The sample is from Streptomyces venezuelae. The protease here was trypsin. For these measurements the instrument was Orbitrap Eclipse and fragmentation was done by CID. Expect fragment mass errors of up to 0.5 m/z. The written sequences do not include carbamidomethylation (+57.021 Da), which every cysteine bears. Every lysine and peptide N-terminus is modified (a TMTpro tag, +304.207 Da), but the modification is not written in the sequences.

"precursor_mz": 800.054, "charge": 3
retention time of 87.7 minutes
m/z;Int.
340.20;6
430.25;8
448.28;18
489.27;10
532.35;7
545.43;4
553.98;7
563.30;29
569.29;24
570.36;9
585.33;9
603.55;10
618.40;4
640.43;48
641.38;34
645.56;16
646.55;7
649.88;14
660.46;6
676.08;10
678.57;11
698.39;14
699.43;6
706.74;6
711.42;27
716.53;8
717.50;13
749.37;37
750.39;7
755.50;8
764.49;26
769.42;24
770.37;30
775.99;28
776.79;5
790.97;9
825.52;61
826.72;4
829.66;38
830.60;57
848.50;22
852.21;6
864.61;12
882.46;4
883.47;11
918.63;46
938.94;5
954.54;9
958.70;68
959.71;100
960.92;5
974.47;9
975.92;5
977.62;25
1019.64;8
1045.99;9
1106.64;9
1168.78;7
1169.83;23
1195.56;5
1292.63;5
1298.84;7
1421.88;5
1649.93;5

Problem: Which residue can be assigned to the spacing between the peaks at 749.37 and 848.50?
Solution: gap=99.13; residue=valine (V); residue mass=99.07

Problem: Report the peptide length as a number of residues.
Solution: Residue count: 19.

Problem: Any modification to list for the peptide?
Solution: Nope.

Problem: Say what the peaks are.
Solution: y4-H2O at 430.25, y4 at 448.28, y8^2 or b7^2 at 489.27, b2 at 532.35, b8^2 at 553.98, y5 at 563.30, b3-H2O at 585.33, b3 at 603.55, b9^2 at 618.40, b4 at 660.46, b10^2 at 676.08, y12^2 or b11^2 at 711.42, b5 at 717.50, y6 at 749.37, y6+i at 750.39, b12^2 at 775.99, b13^2 at 825.52, y7 at 848.50, b6 at 864.61, b14^2 at 918.63, b7-H2O at 959.71, b15^2 at 975.92, b7 at 977.62, b16^2 at 1019.64, b17-H2O^2 at 1045.99, b8 at 1106.64, y11 at 1292.63, b11 at 1421.88, b13 at 1649.93

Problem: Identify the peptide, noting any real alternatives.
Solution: NLAGGFLEEDAEVWDSADR
Estimated probability: 99%

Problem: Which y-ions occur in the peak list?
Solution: y4, y5, y6, y7 and y11.

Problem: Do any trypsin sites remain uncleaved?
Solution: Count: 0.